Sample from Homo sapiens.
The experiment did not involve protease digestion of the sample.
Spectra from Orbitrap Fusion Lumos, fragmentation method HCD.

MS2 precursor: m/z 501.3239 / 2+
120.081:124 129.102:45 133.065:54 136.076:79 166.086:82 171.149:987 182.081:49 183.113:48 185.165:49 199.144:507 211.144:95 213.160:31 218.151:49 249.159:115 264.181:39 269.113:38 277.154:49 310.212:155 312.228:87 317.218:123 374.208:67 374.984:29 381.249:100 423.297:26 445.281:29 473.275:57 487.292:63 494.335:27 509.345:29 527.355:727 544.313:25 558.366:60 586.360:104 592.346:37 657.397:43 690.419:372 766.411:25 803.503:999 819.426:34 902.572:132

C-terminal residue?
K, that is, lysine.

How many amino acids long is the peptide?
Residue count: 9.

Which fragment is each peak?
218.151 = y2, 317.218 = y3, 527.355 = y5, 264.181 = y5 2+, 690.419 = y6, 803.503 = y7, 902.572 = y8, 199.144 = b2, 312.228 = b3, 129.102 = y1-H2O, 171.149 = a2, 185.165 = int. VL-CO, 211.144 = int. PL, 213.160 = int. VL, 249.159 = int. LY-CO, 277.154 = int. LY, 310.212 = int. PLV, 374.208 = int. LYP, 381.249 = int. PLVA, 473.275 = int. VLYP, 487.292 = int. LYPL, 136.076 = imm Y

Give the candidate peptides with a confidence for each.
VVLYPLVAK [high]

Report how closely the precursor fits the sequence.
Theoretical m/z 501.3233; mass error +1.1 ppm.

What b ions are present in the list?
b2 and b3.

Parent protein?
AH receptor-interacting protein (AIP, O00170), residues 95 to 103.